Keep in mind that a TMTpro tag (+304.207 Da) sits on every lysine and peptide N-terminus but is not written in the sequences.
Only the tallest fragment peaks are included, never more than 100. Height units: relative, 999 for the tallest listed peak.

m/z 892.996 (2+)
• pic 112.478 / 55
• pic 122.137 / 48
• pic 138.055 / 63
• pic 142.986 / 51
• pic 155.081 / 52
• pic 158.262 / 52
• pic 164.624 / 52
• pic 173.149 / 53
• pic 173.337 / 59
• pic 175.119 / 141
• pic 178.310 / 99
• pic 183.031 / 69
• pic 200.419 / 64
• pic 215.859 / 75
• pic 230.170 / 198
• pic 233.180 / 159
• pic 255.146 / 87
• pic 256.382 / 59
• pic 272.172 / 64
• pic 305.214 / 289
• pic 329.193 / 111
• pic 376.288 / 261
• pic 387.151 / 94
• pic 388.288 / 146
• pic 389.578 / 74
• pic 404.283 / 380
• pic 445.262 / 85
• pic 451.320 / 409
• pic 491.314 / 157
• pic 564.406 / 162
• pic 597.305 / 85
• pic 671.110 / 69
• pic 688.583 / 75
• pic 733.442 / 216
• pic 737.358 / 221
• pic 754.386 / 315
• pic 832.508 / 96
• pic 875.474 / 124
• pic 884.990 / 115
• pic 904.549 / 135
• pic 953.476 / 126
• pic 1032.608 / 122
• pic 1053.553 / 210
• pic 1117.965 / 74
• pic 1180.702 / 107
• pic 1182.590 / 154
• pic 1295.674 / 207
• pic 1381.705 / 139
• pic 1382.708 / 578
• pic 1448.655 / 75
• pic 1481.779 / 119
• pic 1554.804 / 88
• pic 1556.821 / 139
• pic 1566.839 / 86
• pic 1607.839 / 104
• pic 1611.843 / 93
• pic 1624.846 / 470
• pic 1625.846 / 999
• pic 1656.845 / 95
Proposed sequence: VSLEVAQPGPSSGPR
Confidence in the match: 0.99
Mods: only the fixed ones | Intensity explained: 29% | Backbone bonds with an ion: 8 of 14 | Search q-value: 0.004 | Taxon: Mus musculus
Fragment ions: {"y1": 175.119, "y2-NH3": 255.146, "y2": 272.172, "whole tag": 305.214, "y3": 329.193, "a1": 376.288, "b1": 404.283, "b2": 491.314, "b4": 733.442, "y8-NH3": 737.358, "y8": 754.386, "b5": 832.508, "y10": 953.476, "y14": 1381.705}

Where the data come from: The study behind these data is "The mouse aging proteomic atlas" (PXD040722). Origin (species): Mus musculus. Experimental condition: strain: C57BL/6J; genotype: wild type; mixed in run: ages 6, 15, 24 and 30 months. Peptides were produced with trypsin as the protease. MS instrument: Orbitrap Fusion Lumos.